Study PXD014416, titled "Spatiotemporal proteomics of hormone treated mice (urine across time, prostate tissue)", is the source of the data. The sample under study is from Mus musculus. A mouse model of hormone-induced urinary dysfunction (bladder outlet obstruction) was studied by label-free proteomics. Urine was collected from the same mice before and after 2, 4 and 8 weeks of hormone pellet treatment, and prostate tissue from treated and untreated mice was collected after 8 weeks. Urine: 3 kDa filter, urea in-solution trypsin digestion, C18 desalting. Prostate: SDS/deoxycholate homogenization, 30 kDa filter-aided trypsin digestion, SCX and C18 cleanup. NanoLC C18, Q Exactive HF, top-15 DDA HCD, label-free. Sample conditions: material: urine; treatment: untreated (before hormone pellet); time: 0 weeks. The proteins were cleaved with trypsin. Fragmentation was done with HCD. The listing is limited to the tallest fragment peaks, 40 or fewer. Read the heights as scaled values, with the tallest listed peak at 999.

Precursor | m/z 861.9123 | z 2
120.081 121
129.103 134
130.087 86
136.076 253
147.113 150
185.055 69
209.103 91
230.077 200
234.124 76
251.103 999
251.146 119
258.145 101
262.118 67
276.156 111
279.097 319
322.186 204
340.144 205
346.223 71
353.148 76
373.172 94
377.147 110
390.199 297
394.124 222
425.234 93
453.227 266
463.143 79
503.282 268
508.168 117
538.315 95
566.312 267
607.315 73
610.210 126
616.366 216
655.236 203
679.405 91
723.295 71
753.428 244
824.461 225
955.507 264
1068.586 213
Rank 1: DYDNFLMAHLINEK
Match confidence: very strong
Mods: none | Chemical formula: C77H115N19O24S | Calculated monoisotopic mass: 1721.8083 Da | Precursor mass error: +1.0 ppm | Explained intensity: 83% | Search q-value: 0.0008 | Measured neutral mass: 1721.810 Da | Termini: one end was not made by the enzyme | Order not fixed by the main ion series: D1-Y2
Matched peaks: imm. F 120.081 | y(1)-H2O 129.103 | y(1)-NH3 130.087 | imm. Y 136.076 | y(1) 147.113 | int AH 209.103 | int DN 230.077 | int NF-CO 234.124 | a(2) 251.103 | y(2)-H2O 258.145 | int NF 262.118 | y(2) 276.156 | b(2) 279.097 | int AHL 322.186 | int MAH 340.144 | y(3)-NH3 373.172 | int DNF 377.147 | y(3) 390.199 | b(3) 394.124 | int LMAH 453.227 | y(4) 503.282 | b(4) 508.168 | y(5) 616.366 | b(5) 655.236 | y(6) 753.428 | y(7) 824.461 | y(8) 955.507 | y(9) 1068.586